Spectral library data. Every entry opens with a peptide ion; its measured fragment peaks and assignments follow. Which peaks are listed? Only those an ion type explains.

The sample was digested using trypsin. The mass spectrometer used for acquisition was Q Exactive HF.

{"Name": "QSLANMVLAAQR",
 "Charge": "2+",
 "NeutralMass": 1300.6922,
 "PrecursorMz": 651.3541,
 "x": [101.071, 104.053, 175.118, 188.101, 198.086, 201.122, 216.097, 299.169, 311.170, 312.154, 329.181, 374.213, 382.206, 445.252, 497.233, 558.333, 628.270, 642.344, 657.403, 788.441, 902.486, 973.521, 1086.605, 1173.636],
 "int": [0.20, 0.59, 0.49, 0.15, 0.47, 0.20, 0.34, 0.13, 0.30, 0.29, 0.21, 0.22, 0.13, 0.53, 0.26, 1.00, 0.36, 0.72, 0.87, 0.55, 0.80, 0.63, 0.32, 0.14],
 "annotation": ["a1", "immonium M", "y1", "a2", "b2-H2O", "internal-SL", "b2", "internal-LAN", "b3-H2O", "b3-NH3", "b3", "y3", "b4-H2O", "y4", "b5-NH3", "y5", "b6-NH3", "parent-H2O(2+)", "y6", "y7", "y8", "y9", "y10", "y11"]}
P(correct): 99%

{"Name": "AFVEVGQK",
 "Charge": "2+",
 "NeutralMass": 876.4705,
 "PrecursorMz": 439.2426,
 "x": [101.071, 102.055, 120.081, 129.102, 130.086, 147.112, 157.097, 158.092, 186.087, 191.117, 201.123, 211.106, 219.112, 219.148, 229.118, 247.144, 257.161, 258.143, 275.171, 285.156, 315.165, 318.181, 328.186, 332.192, 376.187, 431.260, 542.291, 560.303, 642.349, 659.370, 806.437],
 "int": [0.04, 0.04, 1.00, 0.20, 0.09, 0.15, 0.02, 0.02, 0.06, 0.80, 0.10, 0.02, 0.31, 0.09, 0.15, 0.04, 0.04, 0.06, 0.03, 0.09, 0.06, 0.02, 0.02, 0.22, 0.02, 0.29, 0.09, 0.28, 0.03, 0.46, 0.04],
 "annotation": ["immonium Q", "immonium E", "immonium F", "y1-H2O", "y1-NH3", "y1", "internal-VG", "internal-GQ-CO", "internal-GQ", "a2", "internal-VE-CO", "internal-VE-H2O", "b2", "internal-FV-CO", "internal-VE", "internal-FV", "y2-H2O", "y2-NH3", "y2", "internal-VGQ", "y3-NH3", "b3", "internal-VEV", "y3", "internal-FVE", "y4", "y5-H2O", "y5", "y6-NH3", "y6", "y7"]}
P(correct): 99%

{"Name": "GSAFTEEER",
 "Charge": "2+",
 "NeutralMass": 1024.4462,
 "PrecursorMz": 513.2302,
 "x": [102.055, 112.087, 117.066, 120.080, 127.050, 129.112, 131.081, 145.061, 158.092, 159.076, 175.118, 191.117, 198.086, 216.097, 219.112, 221.127, 249.123, 287.135, 304.161, 396.679, 405.684, 416.175, 432.196, 433.203, 504.225, 544.233, 562.245, 645.280, 646.272, 663.292, 792.347, 810.358, 881.395],
 "int": [0.03, 0.04, 0.09, 0.62, 0.05, 0.02, 0.04, 0.11, 0.06, 0.04, 0.27, 0.18, 0.45, 0.10, 0.06, 0.04, 0.05, 0.05, 0.21, 0.09, 0.04, 0.03, 0.08, 0.16, 0.04, 0.05, 0.31, 0.04, 0.02, 1.00, 0.08, 0.50, 0.17],
 "annotation": ["immonium E", "immonium R-NH3", "a2", "immonium F", "b2-H2O", "immonium R", "internal-SA-CO", "b2", "y1-NH3", "internal-SA", "y1", "internal-AF-CO", "b3-H2O", "b3", "internal-AF", "internal-FT-CO", "internal-FT", "y2-NH3", "y2", "y6-H2O(2+)", "y6(2+)", "y3-NH3", "y7-H2O(2+)", "y3", "parent-H2O(2+)", "y4-H2O", "y4", "y5-H2O", "y5-NH3", "y5", "y6-H2O", "y6", "y7"]}
P(correct): 99%

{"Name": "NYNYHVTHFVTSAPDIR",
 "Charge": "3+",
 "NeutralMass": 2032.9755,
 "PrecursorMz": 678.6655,
 "x": [110.071, 120.080, 136.075, 175.118, 201.123, 213.086, 250.118, 278.114, 288.202, 392.155, 415.171, 483.249, 500.284, 506.718, 515.229, 571.316, 588.760, 589.261, 658.351, 740.383, 759.398, 791.342, 858.469, 1005.544, 1029.441, 1142.594, 1243.638],
 "int": [0.32, 0.37, 0.25, 0.20, 0.05, 0.05, 0.36, 0.17, 1.00, 0.05, 0.05, 0.06, 0.11, 0.05, 0.15, 0.08, 0.06, 0.08, 0.18, 0.08, 0.50, 0.06, 0.25, 0.12, 0.06, 0.04, 0.11],
 "annotation": ["immonium H", "immonium F", "immonium Y", "y1", "internal-VT", "internal-PD", "a2", "b2", "y2", "b3", "internal-NYH", "y4-NH3", "y4", "b8-NH3(2+)", "b8(2+)", "y5", "b9(2+)", "b9(2+) M+1", "y6", "y13(2+)", "y7", "b6", "y8", "y9", "b8", "y10", "y11"]}
P(correct): 99%